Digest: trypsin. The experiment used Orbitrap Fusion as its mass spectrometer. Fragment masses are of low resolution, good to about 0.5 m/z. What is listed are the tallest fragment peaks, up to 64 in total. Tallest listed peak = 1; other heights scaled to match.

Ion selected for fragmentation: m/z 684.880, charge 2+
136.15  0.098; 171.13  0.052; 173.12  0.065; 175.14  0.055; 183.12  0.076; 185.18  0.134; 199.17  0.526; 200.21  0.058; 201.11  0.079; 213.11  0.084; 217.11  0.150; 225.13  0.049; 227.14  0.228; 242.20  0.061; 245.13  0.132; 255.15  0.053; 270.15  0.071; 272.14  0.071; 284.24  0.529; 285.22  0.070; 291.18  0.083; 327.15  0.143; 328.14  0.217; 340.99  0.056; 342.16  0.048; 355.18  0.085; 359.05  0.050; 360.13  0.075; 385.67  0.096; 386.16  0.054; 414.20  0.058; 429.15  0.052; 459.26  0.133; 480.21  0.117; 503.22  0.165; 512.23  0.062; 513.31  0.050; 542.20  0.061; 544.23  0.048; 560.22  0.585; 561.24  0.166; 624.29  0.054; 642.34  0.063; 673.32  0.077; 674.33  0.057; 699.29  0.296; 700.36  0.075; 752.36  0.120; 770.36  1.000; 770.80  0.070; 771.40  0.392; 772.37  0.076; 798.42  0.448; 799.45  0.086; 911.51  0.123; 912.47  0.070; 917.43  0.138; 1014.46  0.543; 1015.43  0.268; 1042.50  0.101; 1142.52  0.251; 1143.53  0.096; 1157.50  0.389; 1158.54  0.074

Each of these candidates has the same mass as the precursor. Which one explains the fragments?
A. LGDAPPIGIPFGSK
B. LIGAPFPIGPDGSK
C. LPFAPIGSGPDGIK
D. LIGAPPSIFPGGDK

B (LIGAPFPIGPDGSK). Ion types: b and y; matched: 3 for A, 13 for B, 3 for C and 7 for D.

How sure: secure
Interpreted peaks: 291.18 (y3 +GSK), 503.22 (y5 +PD), 560.22 (y6 +G), 673.32 (y7 +I), 770.36 (y8 +P), 385.67 (y8^2), 917.43 (y9 +F), 459.26 (y9^2), 1014.46 (y10 +P), 1142.52 (y12 +GA), 227.14 (b2 +LI), 284.24 (b3 +G), 355.18 (b4 +A), 217.11 (y2-17), 542.20 (y6-18), 328.14 (y7-18^2), 752.36 (y8-18), 199.17 (a2), 327.15 (a4), 561.24 (y6+i), 1015.43 (y10+i), 1143.53 (y12+i)